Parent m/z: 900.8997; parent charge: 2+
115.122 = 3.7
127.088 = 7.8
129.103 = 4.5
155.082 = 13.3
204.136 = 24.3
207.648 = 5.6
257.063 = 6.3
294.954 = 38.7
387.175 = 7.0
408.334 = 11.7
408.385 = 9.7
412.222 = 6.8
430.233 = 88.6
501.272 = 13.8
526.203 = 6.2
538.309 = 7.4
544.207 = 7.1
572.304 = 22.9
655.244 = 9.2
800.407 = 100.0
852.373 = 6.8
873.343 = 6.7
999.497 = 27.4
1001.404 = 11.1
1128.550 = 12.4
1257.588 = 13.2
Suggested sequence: GPMEEEEAQPMAAPEGK (firm, 99%)
Modified residues: none
Formula: C74H117N19O29S2
Mass error: +7.9 ppm
Bonds covered: 10 of 16
Source protein: EP300-interacting inhibitor of differentiation 1 (EID1, Q9Y6B2)
Observed mass: 1799.785 Da
Residues the ladder does not order: G1-P2, M3-E5, P10-M11, P14-E15, G16-K17
Peak annotations: a2 at 127.088, y1-H2O at 129.103, b2 at 155.082, y2 at 204.136, y4-H2O at 412.222, y4 at 430.233, y5 at 501.272, b5-H2O at 526.203, b5 at 544.207, y6 at 572.304, b6-H2O at 655.244, y8 at 800.407, b8 at 873.343, y10 at 999.497, b9 at 1001.404, y11 at 1128.550, y12 at 1257.588

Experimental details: The sample is from Homo sapiens. Peptides were fragmented with HCD.